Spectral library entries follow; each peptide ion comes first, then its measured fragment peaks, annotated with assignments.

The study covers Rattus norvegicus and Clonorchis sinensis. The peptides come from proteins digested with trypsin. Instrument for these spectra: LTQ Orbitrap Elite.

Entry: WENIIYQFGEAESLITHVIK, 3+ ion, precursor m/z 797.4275
101.071 170 imm. Q
102.055 142 imm. E
110.072 351 imm. H
120.081 670 imm. F
129.103 204 y1-H2O
130.066 300
130.087 85 y1-NH3
132.082 112
136.076 686 imm. Y
147.113 191 y1
155.083 70
155.119 71
159.078 78 internal GE-CO
159.092 999 imm. W
170.061 267
173.094 111 internal EA-CO
175.121 90
181.098 195
183.114 75 internal SL-H2O
187.073 219 internal GE
187.088 72
199.181 103 internal II-CO
200.140 416 internal NI-CO
201.088 156 internal EA
201.125 150 internal SL
205.099 85 internal FG
209.142 148 internal HV-CO
216.103 510
225.104 104
227.177 95 internal II
228.136 318 internal NI
231.114 74
237.136 200 internal HV
239.116 237 internal TH
244.094 197 internal EN
248.141 82
249.162 100 internal IY-CO
258.109 118 internal GEA
260.199 91 y2
271.110 70
277.158 80 internal IY
288.135 126 a2
292.130 322 internal YQ
299.104 181
316.130 415 b2
334.142 116 internal FGE
338.183 278 internal THV
341.220 81 internal NII
350.221 88 internal HVI
352.200 120 internal ITH
357.179 85 internal ENI
396.122 89
413.147 207 b3-NH3
430.172 366 b3
496.329 181 y4
498.240 87
515.263 78 a4
526.232 130 b4-NH3
543.263 164 b4
597.374 201 y5
681.367 78
710.458 141 y6
910.576 87 y8
1039.619 76 y9
Estimated confidence: 99%

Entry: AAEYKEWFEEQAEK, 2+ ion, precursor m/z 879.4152
101.072 79 imm. Q
102.055 283 imm. E
110.072 149
115.087 261 a2
120.081 190 imm. F
129.103 999 y1-H2O
130.065 42
130.087 155 y1-NH3
136.076 309 imm. Y
143.082 654 b2
147.114 224 y1
155.082 36
159.092 92 imm. W
173.093 87 internal AE-CO
175.120 86
181.098 39
195.114 59
200.104 39 internal QA
201.088 186 internal AE
213.124 59
240.100 72 internal EQ-H2O
240.135 127
241.083 72 internal EE-H2O
244.130 54 a3
247.109 77
249.125 56 internal FE-CO
258.109 78 internal EQ
258.146 256 y2-H2O
259.093 66 internal EE
265.119 91
272.125 428 b3
275.142 39
276.157 114 y2
277.120 136 internal FE
286.140 50
288.134 57 internal EW-CO
292.167 168 internal YK
298.119 64 internal EW-H2O
306.163 57 internal WF-CO
311.137 81 internal EQA-H2O
316.131 104 internal EW
329.149 63 internal EQA
330.128 48
334.157 69 internal WF
347.195 141 y3
369.142 75 internal EEQ-H2O
387.153 48 internal EEQ
403.206 39
406.163 104 internal FEE
407.194 38
421.212 80 internal EYK
457.243 58 y4-H2O
458.232 90
463.199 100 internal EWF
475.254 77 y4
532.239 43
574.224 39
586.286 34 y5-H2O
592.240 45 internal EWFE
604.296 70 y5
674.312 37 b6-H2O
692.329 98 b6
733.338 62 y6
1066.489 46 y8
Estimated confidence: 99%

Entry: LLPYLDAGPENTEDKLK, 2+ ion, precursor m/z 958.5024
110.072 44
120.081 31
129.102 216 y1-H2O
130.086 31 y1-NH3
136.075 203 imm. Y
147.113 57 y1
155.082 59
175.120 32
183.150 49
199.179 197 a2
210.026 39
211.145 59
213.088 31
215.140 32
216.099 32
226.120 58 internal AGP
227.101 100
227.174 122 b2
233.127 999
244.094 51 internal DAG
244.128 111
249.157 100
260.198 61 y2
261.122 640
277.156 41
278.151 33
284.122 73 internal GPE
324.230 39 b3
341.144 78 internal PEN
346.214 41
355.162 62 internal AGPE
357.178 31 internal LDAG
370.285 37
374.206 141 internal LPY
381.142 36
388.289 120 y3
392.180 51 internal YLD
398.166 32 internal GPEN
424.182 39
489.232 202 internal PYLD
503.318 93 y4
532.276 51
553.230 41
560.268 41 internal PYLDA
571.243 45
632.362 42 y5
669.234 36
686.259 50 internal PENTED
733.406 56 y6
743.276 32
814.348 53
847.453 52 y7
871.377 44
927.429 32
984.461 37
1055.506 43
1073.547 100 y9
1113.546 41 y10-NH3
1130.562 142 y10
1201.599 94 y11
1299.597 37 y12-NH3
1316.633 87 y12
1374.973 32
1429.720 42 y13
Estimated confidence: 99%